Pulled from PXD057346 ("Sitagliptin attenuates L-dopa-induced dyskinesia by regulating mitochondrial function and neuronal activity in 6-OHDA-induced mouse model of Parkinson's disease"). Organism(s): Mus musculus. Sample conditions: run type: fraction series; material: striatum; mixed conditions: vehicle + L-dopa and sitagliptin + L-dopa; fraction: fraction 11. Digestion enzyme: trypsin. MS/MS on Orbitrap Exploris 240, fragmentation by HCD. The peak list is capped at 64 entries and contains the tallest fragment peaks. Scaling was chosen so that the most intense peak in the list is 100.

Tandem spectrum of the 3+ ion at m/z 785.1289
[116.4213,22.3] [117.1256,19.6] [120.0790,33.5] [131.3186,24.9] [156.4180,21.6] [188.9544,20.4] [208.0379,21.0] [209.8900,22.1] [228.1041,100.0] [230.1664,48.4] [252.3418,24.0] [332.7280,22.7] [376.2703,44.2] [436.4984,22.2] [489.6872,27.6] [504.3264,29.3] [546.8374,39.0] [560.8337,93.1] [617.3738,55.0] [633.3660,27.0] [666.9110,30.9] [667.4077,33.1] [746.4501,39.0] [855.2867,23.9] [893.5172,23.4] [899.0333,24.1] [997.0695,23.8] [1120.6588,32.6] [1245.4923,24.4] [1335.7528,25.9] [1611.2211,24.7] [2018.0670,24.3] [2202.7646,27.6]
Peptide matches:
- (tmt)-K(tmt)LYEQLVQFIEQK(tmt) (99%)
Molecular formula: C102[13C]12H184N21[15N]3O28; Bonds covered: 8 of 12; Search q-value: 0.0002; Order not shown by the fragments: K1-Q5
Peak assignments:
[116.4213,22.3](none) [117.1256,19.6](none) [120.0790,33.5](imm F) [131.3186,24.9](none) [156.4180,21.6](none) [188.9544,20.4](none) [208.0379,21.0](none) [209.8900,22.1](none) [228.1041,100.0](none) [230.1664,48.4](whole tag) [252.3418,24.0](none) [332.7280,22.7](none) [376.2703,44.2](y1) [436.4984,22.2](none) [489.6872,27.6](none) [504.3264,29.3](y2) [546.8374,39.0](none) [560.8337,93.1](b5^2) [617.3738,55.0](b6^2) [633.3660,27.0](y3) [666.9110,30.9](b7^2) [667.4077,33.1](b7^2 13C) [746.4501,39.0](y4) [855.2867,23.9](none) [893.5172,23.4](y5) [899.0333,24.1](none) [997.0695,23.8](none) [1120.6588,32.6](b5) [1245.4923,24.4](none) [1335.7528,25.9](none) [1611.2211,24.7](none) [2018.0670,24.3](none) [2202.7646,27.6](none)